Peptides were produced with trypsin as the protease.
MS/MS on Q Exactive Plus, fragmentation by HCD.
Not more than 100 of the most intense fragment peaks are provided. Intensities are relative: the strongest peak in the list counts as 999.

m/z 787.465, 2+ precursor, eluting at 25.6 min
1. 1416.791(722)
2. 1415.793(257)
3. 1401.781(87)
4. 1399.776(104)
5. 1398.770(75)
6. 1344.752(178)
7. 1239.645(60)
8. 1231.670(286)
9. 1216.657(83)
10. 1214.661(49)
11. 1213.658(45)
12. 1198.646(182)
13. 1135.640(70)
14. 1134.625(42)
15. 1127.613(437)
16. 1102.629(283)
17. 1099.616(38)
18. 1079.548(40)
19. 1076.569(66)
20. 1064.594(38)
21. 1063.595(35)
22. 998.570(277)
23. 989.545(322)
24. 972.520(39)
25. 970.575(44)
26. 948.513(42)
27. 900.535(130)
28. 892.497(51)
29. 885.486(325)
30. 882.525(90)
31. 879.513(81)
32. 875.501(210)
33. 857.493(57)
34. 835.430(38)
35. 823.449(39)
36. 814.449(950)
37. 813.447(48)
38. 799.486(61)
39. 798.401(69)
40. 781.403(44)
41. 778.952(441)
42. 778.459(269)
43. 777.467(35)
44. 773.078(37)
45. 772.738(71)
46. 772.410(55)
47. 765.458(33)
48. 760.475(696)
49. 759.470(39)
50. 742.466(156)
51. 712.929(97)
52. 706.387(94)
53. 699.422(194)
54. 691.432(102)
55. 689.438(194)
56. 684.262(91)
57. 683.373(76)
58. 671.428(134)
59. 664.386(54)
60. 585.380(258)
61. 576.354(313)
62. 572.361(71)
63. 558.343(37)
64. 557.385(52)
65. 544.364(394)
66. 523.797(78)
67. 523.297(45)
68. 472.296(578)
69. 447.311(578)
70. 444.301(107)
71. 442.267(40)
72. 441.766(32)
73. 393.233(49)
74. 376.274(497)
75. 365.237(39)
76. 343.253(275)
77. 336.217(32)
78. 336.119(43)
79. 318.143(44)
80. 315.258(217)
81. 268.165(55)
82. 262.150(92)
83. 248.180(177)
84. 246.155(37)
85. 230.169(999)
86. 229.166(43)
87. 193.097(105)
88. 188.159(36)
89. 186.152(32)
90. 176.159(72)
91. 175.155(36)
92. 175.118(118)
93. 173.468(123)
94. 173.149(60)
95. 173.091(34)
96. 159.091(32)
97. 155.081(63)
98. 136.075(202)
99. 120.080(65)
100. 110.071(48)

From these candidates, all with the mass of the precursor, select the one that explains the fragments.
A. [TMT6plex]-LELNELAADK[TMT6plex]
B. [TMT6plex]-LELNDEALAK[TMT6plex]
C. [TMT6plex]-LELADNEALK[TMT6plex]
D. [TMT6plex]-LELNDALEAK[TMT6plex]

Answer: D
How many b and y ions match? 10 for A, 14 for B, 10 for C and 18 for D.

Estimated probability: 99%
Fragment annotation:
230.169 cleaved tag
315.258 a1
343.253 b1
376.274 y1
444.301 a2
447.311 y2
472.296 b2
557.385 a3
558.343 y3-H2O
576.354 y3
585.380 b3
671.428 y4-H2O
689.438 y4
699.422 b4
742.466 y5-H2O
760.475 y5
778.459 p-H2O^2
778.952 p-NH3^2
814.449 b5
857.493 y6-H2O
875.501 y6
885.486 b6
970.575 a7
972.520 y7-NH3
989.545 y7
998.570 b7
1099.616 a8
1102.629 y8
1127.613 b8
1198.646 b9
1213.658 y9-H2O
1214.661 y9-H2O isotope
1231.670 y9
Probable second peptide in the scan: [TMT6plex]-TLQVAGTYATATATSFPAK[TMT6plex], 3+, precursor 786.44. Ions: y3 544.364, b3 572.361, y4 691.432, b6 799.486, y6 879.513, b7 900.535, b8 1063.595, b9 1134.625